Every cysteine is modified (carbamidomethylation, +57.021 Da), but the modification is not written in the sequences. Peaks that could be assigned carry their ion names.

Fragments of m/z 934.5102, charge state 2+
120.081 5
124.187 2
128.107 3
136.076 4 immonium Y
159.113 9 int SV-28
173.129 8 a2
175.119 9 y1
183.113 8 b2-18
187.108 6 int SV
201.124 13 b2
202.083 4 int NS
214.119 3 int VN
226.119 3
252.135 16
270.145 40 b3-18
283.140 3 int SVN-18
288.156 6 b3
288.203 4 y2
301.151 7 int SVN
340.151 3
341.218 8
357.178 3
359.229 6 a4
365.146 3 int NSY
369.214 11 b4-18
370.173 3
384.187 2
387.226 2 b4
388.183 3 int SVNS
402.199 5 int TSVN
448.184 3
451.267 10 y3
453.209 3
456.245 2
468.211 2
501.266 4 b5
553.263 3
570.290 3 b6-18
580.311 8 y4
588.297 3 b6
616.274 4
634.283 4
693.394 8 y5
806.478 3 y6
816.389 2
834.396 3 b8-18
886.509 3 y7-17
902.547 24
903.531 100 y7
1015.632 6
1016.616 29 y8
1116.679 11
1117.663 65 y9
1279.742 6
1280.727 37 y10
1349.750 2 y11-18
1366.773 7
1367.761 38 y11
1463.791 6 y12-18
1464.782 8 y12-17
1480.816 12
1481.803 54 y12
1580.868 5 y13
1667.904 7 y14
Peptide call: VTSVNSYTLPILQ(deam)YIR [99%]
PTMs: deamidation on Q13
Chemical formula: C86H138N20O26
Calculated monoisotopic mass: 1867.0091 Da
Error: -1.7 ppm
Bonds covered: 14 of 15
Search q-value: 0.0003
Observed mass: 1867.006 Da

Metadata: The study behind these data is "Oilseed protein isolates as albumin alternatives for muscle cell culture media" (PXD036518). Recorded for this sample: organism: Brassica napus; material: rapeseed protein isolate; extract: alkaline extraction, acid precipitation, soluble at pH 7.2, ultrafiltration 3 kDa. The sample was digested using trypsin. Instrument and fragmentation method: Orbitrap Exploris 480, HCD.